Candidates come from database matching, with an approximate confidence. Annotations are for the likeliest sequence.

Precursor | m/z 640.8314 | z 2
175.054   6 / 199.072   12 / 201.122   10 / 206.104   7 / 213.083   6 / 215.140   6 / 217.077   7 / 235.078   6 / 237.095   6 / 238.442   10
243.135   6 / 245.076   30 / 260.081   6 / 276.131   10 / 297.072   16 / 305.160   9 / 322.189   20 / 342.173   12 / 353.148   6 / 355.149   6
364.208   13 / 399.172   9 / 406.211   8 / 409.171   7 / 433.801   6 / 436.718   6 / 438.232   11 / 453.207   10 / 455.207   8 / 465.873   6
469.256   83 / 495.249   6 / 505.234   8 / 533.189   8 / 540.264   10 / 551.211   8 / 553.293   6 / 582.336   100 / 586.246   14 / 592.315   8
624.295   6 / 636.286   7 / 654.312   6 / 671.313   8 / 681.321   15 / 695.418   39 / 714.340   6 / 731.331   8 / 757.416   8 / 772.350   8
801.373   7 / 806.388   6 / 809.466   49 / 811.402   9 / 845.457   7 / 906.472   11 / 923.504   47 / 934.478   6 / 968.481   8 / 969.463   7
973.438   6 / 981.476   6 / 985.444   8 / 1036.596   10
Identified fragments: 582.336 is y4, 469.256 is y3, 809.466 is y6, 923.504 is y7, 695.418 is y5, 245.076 is b2, 322.189 is y2, 681.321 is b6-18, 586.246 is b5, 906.472 is y7-17, 1036.596 is y8, 305.160 is y2-17
Proposed peptide: EDLNNLIFFR (near certain)
Modifications: none
Molecular formula: C59H89N15O17
Calculated monoisotopic mass: 1279.6561 Da
Explained intensity: 52%
Backbone bonds with an ion: 7 of 9
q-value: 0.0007
Peptide ends: one end was not made by the enzyme

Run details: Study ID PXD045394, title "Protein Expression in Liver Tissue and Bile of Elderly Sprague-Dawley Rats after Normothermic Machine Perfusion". Sample from Rattus norvegicus. Conditions of this sample: strain: Sprague-Dawley; material: liver tissue. The peptides come from proteins digested with trypsin. Source instrument: impact II.